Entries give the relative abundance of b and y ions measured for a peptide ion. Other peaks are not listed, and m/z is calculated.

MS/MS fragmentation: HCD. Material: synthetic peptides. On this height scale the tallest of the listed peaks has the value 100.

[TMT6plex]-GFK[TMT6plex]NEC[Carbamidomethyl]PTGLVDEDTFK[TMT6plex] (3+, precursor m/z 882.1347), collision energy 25
287.192(2.0) = b1 | 376.276(20.0) = y1 | 396.263(3.0) = b3²⁺ | 453.284(4.0) = b4²⁺ | 517.805(34.0) = b5²⁺ | 523.344(15.0) = y2 |
541.782(2.0) = y7²⁺ | 597.821(57.0) = b6²⁺ | 598.324(23.0) = y8²⁺ | 624.392(50.0) = y3 | 626.835(2.0) = y9²⁺ | 646.347(4.0) = b7²⁺ |
696.871(34.0) = b8²⁺ | 725.382(30.0) = b9²⁺ | 725.885(36.0) = y11²⁺ | 739.419(21.0) = y4 | 781.924(84.0) = b10²⁺ | 805.900(4.0) = y12²⁺ |
831.458(100.0) = b11²⁺ | 868.461(42.0) = y5 | 888.971(77.0) = b12²⁺ | 905.561(2.0) = b4 | 953.493(31.0) = b13²⁺ | 983.488(62.0) = y6 |
1011.006(78.0) = b14²⁺ | 1061.530(18.0) = b15²⁺ | 1082.557(36.0) = y7 | 1106.072(3.0) = y15²⁺ | 1179.606(3.0) = y16²⁺ | 1194.634(14.0) = b6 |
1195.641(11.0) = y8 | 1252.662(15.0) = y9 | 1353.710(4.0) = y10 | 1610.793(6.0) = y12

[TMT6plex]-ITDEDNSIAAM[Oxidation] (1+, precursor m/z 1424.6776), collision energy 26
343.254(6.0) = b1 | 444.302(4.0) = b2 | 559.329(28.0) = b3 | 688.371(11.0) = b4 | 803.398(50.0) = b5 | 917.441(20.0) = b6 |
1004.473(44.0) = b7 | 1117.557(89.0) = b8 | 1188.595(97.0) = b9 | 1259.632(100.0) = b10

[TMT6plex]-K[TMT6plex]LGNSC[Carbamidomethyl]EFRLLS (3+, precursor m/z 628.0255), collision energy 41
106.050(9.0) = y1 | 219.134(7.0) = y2 | 294.218(36.0) = b1²⁺ | 350.760(16.0) = b2²⁺ | 379.270(25.0) = b3²⁺ | 436.292(38.0) = b4²⁺ |
479.808(26.0) = b5²⁺ | 488.319(12.0) = y4 | 559.823(46.0) = b6²⁺ | 587.428(13.0) = b1 | 624.345(100.0) = b7²⁺ | 635.388(43.0) = y5 |
697.879(43.0) = b8²⁺ | 764.430(13.0) = y6 | 871.577(6.0) = b4 | 924.461(17.0) = y7 | 1011.493(10.0) = y8 | 1182.557(21.0) = y10 |
1295.641(13.0) = y11

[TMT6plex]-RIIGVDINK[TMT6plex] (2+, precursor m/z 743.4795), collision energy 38
376.276(43.0) = y1 | 386.271(46.0) = b1 | 442.282(9.0) = b6²⁺ | 490.319(23.0) = y2 | 498.824(2.0) = b7²⁺ | 499.355(9.0) = b2 |
603.403(81.0) = y3 | 612.439(6.0) = b3 | 669.461(5.0) = b4 | 718.430(18.0) = y4 | 768.529(8.0) = b5 | 817.498(4.0) = y5 |
874.520(19.0) = y6 | 883.556(100.0) = b6 | 987.604(14.0) = y7 | 996.640(4.0) = b7 | 1100.688(19.0) = y8 | 1110.683(10.0) = b8

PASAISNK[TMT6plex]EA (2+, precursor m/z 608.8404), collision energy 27
169.097(16.0) = b2 | 256.129(22.0) = b3 | 327.166(40.0) = b4 | 440.250(45.0) = b5 | 499.795(33.0) = b8²⁺ | 527.282(11.0) = b6 |
564.317(29.0) = b9²⁺ | 576.355(13.0) = y3 | 690.398(29.0) = y4 | 777.430(100.0) = y5 | 890.514(34.0) = y6 | 1048.584(19.0) = y8

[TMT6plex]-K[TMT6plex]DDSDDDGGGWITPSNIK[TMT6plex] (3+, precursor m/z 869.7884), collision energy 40
294.218(4.0) = b1²⁺ | 351.731(23.0) = b2²⁺ | 376.276(100.0) = y1 | 394.247(5.0) = y5²⁺ | 409.245(56.0) = b3²⁺ | 444.771(1.0) = y6²⁺ |
452.761(4.0) = b4²⁺ | 489.360(30.0) = y2 | 510.274(39.0) = b5²⁺ | 567.788(45.0) = b6²⁺ | 587.428(11.0) = b1 | 603.403(30.0) = y3 |
625.301(54.0) = b7²⁺ | 653.812(18.0) = b8²⁺ | 682.323(42.0) = b9²⁺ | 690.435(38.0) = y4 | 702.455(14.0) = b2 | 710.833(68.0) = b10²⁺ |
787.488(79.0) = y5 | 803.873(9.0) = b11²⁺ | 817.482(21.0) = b3 | 860.415(2.0) = b12²⁺ | 888.535(23.0) = y6 | 904.514(1.0) = b4 |
1001.619(5.0) = y7 | 1019.541(13.0) = b5 | 1134.568(11.0) = b6 | 1249.595(12.0) = b7 | 1306.616(3.0) = b8 | 1363.638(4.0) = b9 |
1420.659(15.0) = b10 | 1606.739(2.0) = b11

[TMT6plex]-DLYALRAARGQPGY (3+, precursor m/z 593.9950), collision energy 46
182.081(35.0) = y1 | 239.103(20.0) = y2 | 336.155(57.0) = y3 | 339.172(4.0) = y6²⁺ | 345.197(98.0) = b1 | 458.281(100.0) = b2 |
464.214(2.0) = y4 | 481.287(16.0) = b6²⁺ | 516.806(5.0) = b7²⁺ | 544.802(2.0) = y10²⁺ | 552.324(9.0) = b8²⁺ | 580.320(6.0) = y11²⁺ |
621.345(74.0) = b3 | 630.375(5.0) = b9²⁺ | 658.885(43.0) = b10²⁺ | 677.337(2.0) = y6 | 692.382(59.0) = b4 | 718.394(14.0) = y13²⁺ |
748.374(8.0) = y7 | 805.466(12.0) = b5 | 819.411(17.0) = y8 | 1159.633(3.0) = y11

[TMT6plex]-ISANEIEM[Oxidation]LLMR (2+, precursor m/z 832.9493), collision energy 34
175.119(62.5) = y1 | 343.254(100.0) = b1 | 430.286(25.0) = b2 | 501.323(25.0) = b3 | 615.366(37.5) = b4 | 744.409(50.0) = b5 |
857.493(37.5) = b6 | 986.536(25.0) = b7 | 1322.644(12.5) = y11

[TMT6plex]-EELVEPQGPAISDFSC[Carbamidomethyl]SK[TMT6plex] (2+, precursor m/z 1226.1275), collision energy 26
359.213(6.0) = b1 | 376.276(4.0) = y1 | 463.308(4.0) = y2 | 488.255(11.0) = b2 | 601.339(16.0) = b3 | 623.338(4.0) = y3 |
700.408(35.0) = b4 | 710.370(5.0) = y4 | 811.906(9.0) = y13²⁺ | 829.450(100.0) = b5 | 857.439(18.0) = y5 | 876.427(1.0) = y14²⁺ |
926.503(3.0) = b6 | 972.466(4.0) = y6 | 1054.562(9.0) = b7 | 1059.498(12.0) = y7 | 1111.583(7.0) = b8 | 1172.582(2.0) = y8 |
1279.673(2.0) = b10 | 1340.672(5.0) = y10 | 1392.757(3.0) = b11 | 1397.693(6.0) = y11 | 1594.816(3.0) = b13 | 1622.805(16.0) = y13 |
1751.847(2.0) = y14

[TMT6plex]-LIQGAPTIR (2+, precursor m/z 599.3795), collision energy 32
175.119(100.0) = y1 | 288.203(8.0) = y2 | 343.254(100.0) = b1 | 456.338(31.0) = b2 | 486.303(12.0) = y4 | 584.397(16.0) = b3 |
614.362(21.0) = y6 | 641.418(26.0) = b4 | 712.456(58.0) = b5 | 742.421(26.0) = y7 | 855.505(42.0) = y8 | 910.556(12.0) = b7

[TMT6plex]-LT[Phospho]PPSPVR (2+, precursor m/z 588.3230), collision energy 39
175.119(23.0) = y1 | 343.254(16.0) = b1 | 371.240(5.0) = y3 | 458.272(2.0) = y4 | 524.268(5.0) = b2 | 652.378(100.0) = y6